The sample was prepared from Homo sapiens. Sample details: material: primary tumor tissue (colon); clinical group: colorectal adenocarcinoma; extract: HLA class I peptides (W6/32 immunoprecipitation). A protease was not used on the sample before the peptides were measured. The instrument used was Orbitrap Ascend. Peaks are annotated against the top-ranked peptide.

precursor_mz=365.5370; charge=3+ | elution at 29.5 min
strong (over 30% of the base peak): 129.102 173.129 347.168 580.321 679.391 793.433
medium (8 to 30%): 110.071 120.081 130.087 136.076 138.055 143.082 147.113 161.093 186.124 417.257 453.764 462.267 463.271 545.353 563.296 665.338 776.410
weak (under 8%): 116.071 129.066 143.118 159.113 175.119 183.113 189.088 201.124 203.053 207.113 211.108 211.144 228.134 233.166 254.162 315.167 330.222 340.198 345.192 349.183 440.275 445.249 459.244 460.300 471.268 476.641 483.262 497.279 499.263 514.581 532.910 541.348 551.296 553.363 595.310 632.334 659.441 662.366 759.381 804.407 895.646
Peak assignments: {"y(1)": 147.11, "y(3)": 417.26, "y(4)": 580.32, "y(5)": 679.39, "y(5)++": 340.20, "y(6)": 793.43, "y(7)++": 453.76, "y(8)++": 497.28, "b(2)": 189.09, "y(1)-H2O": 129.10, "y(1)-NH3": 130.09, "y(4)-NH3": 563.30, "y(5)-NH3": 662.37, "y(6)-NH3": 776.41, "y(7)-NH3++": 445.25, "a(2)": 161.09, "internal-SL-CO": 173.13, "internal-SL-H2O": 183.11, "internal-SL": 201.12, "internal-LN": 228.13, "internal-SLN": 315.17, "imm. Y": 136.08}
Assignment: TSLNVYRNK (very high)
Modifications: none | Theoretical neutral mass: 1093.5880 Da | Backbone bonds with an ion: 7 of 8 | Protein: Complex I assembly factor TIMMDC1, mitochondrial (TIMMDC1, Q9NPL8) | Position in protein: 154-162 | Organism: Homo sapiens | Neutral mass: 1093.589 Da | Order not shown by the fragments: R7-N8